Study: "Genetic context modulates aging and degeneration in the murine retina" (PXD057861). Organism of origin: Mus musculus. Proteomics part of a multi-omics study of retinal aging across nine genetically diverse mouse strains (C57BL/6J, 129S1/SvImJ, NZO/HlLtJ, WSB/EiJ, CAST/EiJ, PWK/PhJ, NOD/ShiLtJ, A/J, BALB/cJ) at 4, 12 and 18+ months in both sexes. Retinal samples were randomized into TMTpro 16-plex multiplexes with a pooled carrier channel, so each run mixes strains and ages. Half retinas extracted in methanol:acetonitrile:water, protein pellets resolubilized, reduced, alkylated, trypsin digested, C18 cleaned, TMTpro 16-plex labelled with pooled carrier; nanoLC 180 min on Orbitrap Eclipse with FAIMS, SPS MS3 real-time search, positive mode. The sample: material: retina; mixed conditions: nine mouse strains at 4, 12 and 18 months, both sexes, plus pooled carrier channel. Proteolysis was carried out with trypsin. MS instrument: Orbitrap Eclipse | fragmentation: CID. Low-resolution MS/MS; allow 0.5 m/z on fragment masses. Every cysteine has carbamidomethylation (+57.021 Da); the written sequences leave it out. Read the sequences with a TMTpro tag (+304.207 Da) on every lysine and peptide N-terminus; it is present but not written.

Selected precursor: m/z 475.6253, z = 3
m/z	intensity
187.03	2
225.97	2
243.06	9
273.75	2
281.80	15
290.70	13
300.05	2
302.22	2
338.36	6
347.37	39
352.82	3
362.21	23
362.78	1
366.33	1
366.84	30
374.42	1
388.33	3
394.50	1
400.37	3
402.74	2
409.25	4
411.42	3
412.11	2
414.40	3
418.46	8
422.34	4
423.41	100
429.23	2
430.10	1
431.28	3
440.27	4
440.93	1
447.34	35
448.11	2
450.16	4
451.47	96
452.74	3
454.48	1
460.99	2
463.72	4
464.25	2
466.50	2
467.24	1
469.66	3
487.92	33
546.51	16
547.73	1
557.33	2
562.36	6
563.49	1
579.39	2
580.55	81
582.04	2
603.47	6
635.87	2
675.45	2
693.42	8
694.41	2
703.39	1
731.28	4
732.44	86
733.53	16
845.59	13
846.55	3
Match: INAEIEK (prob. 65%); or LQGELEK (prob. 15%); or IQGELEK (prob. 15%)
Observed mass: 1423.854 Da
Assignments for the first candidate: 451.47 = y1, 580.55 = y2, 290.70 = y2 2+, 693.42 = y3, 347.37 = y3 2+, 447.34 = y5 2+, 418.46 = b1, 603.47 = b3, 732.44 = b4, 366.84 = b4 2+, 845.59 = b5, 423.41 = b5 2+, 487.92 = b6 2+, 562.36 = y2-H2O, 414.40 = b5-H2O 2+, 563.49 = y2-H2O isotope, 694.41 = y3 isotope, 733.53 = b4 isotope, 846.55 = b5 isotope